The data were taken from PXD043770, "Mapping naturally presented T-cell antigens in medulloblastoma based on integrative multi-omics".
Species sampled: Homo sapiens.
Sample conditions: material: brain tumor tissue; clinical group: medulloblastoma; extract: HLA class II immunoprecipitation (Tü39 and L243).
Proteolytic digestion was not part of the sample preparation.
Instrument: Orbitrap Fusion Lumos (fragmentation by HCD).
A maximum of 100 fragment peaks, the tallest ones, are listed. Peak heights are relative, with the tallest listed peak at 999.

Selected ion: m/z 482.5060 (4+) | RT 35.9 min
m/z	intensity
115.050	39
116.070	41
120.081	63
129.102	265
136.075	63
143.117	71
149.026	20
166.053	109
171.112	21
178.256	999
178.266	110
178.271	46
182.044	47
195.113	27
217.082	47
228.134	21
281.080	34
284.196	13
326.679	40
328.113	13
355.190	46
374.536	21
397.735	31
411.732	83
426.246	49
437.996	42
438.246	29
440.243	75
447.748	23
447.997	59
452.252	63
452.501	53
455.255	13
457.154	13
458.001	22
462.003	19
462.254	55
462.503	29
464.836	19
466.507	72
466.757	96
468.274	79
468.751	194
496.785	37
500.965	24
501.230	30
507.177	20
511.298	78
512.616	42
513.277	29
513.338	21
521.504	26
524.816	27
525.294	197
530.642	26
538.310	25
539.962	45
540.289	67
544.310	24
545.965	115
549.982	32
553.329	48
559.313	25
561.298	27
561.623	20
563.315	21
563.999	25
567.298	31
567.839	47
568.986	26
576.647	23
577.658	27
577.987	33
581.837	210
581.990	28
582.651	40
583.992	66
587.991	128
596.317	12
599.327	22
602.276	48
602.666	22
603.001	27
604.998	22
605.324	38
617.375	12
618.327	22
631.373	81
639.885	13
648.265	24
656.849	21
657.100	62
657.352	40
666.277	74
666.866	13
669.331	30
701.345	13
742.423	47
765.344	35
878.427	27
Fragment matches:
b12++	581.837
b11++	525.294
b10++	468.751
b17+++	587.991
y1	166.053
prec-CH4SO++++ 13C	466.757
b13++	631.373
b9++	440.243
y5	666.277
prec-CH4SO++++	466.507
y5-CH4SO	602.276
y2-CH4SO	217.082
b8	742.423
b2	115.050
y6	765.344
y2	281.080
y15+++	567.298
KQED internal	501.230
y7	878.427
y5-H2O	648.265
y16+++	604.998
b3	228.134
y6-CH4SO	701.345
GLL internal	284.196
Leading candidate: GGIVRTGTHGLLVKQEDM(ox)
Conf.: firm, 99%
Mods: oxidation on M18 | Elemental formula: C81H139N25O27S | Theoretical neutral mass: 1925.9993 Da | Precursor error: -2.3 ppm | Matched intensity: 29% | Backbone bonds with an ion: 10 of 17 | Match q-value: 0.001 | Protein: Alpha-2-macroglobulin (A2M, P01023) | Residues: 503-520 | Stretches of unproven order: V4-T8, K14-E16